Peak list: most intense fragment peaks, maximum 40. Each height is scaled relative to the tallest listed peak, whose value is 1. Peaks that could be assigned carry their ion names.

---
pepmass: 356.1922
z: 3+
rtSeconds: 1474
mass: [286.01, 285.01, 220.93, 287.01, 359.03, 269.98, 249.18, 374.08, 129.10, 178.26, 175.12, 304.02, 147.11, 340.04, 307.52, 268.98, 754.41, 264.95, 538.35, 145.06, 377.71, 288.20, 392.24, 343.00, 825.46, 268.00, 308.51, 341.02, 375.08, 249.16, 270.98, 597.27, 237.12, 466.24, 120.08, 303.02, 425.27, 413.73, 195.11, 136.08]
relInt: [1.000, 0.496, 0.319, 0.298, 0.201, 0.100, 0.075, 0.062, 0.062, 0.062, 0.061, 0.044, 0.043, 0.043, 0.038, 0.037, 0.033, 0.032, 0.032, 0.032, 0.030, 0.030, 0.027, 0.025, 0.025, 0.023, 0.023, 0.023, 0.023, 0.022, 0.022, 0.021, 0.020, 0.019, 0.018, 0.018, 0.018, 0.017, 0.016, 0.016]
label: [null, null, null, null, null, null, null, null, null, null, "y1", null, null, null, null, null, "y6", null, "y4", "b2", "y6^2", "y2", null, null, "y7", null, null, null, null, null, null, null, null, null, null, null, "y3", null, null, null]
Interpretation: SGPASELHIR [0.90]
Mods: none; Molecular formula: C45H75N15O15; Calculated mass: 1065.5567 Da; Matched intensity: 7%; Backbone bonds with an ion: 7 of 9; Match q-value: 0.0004; From protein: Meiosis-specific coiled-coil domain-containing protein MEIOC (Meioc, A2AG06); Residues: 758-767; Observed mass: 1065.555 Da

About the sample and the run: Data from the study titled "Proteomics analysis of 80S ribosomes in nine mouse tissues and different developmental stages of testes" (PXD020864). Source species: Mus musculus. The sample was digested using trypsin. Run on Orbitrap Fusion Lumos, fragmented with HCD.